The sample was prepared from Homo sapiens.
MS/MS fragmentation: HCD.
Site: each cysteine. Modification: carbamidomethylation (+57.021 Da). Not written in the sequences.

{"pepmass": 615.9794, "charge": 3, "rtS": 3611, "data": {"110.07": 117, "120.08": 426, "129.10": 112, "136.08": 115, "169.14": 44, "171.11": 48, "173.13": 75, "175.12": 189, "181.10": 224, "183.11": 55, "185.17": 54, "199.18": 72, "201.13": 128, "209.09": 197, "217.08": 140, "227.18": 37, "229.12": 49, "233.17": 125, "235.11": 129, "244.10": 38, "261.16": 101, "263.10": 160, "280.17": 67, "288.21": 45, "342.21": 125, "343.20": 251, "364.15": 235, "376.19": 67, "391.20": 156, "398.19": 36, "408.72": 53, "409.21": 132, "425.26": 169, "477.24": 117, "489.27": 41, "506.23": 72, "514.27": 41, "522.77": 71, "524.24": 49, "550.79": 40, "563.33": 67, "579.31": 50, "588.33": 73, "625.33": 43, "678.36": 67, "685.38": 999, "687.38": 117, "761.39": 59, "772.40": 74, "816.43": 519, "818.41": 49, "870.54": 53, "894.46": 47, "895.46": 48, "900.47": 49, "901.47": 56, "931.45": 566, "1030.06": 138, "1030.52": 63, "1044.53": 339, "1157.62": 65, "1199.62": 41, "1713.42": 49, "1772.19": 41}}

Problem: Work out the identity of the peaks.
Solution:
- y1+, 175.12
- y2+, 288.21
- y3+, 425.26
- y4+, 588.33
- y5+, 685.38
- y5++, 343.20
- y6+, 816.43
- y6++, 408.72
- y7+, 931.45
- y8+, 1044.53
- y8++, 522.77
- y9+, 1157.62
- y9++, 579.31
- b9+, 1030.52
- b2-H2O+, 209.09
- b4-H2O+, 409.21
- b5-H2O+, 524.24
- internal VT-CO, 173.13
- internal VT-H2O, 183.11
- internal LL-CO, 199.18
- internal VT, 201.13
- internal TD, 217.08
- internal LL, 227.18
- internal LD, 229.12
- internal FL-CO, 233.17
- internal DF-CO, 235.11
- internal FL, 261.16
- internal DF, 263.10
- internal LLD, 342.21
- internal TDF, 364.15
- internal DFL, 376.19
- internal PYH, 398.19
- internal TDFL, 477.24
- internal DFLL, 489.27
- imm. H, 110.07
- imm. F, 120.08
- imm. Y, 136.08

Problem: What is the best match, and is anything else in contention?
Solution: EPVTDFLLDMPYHIR - 99%

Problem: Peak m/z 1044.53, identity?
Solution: The signal at m/z 1044.53 corresponds to y8+, namely the last 8 residues (LDMPYHIR), charge 1+.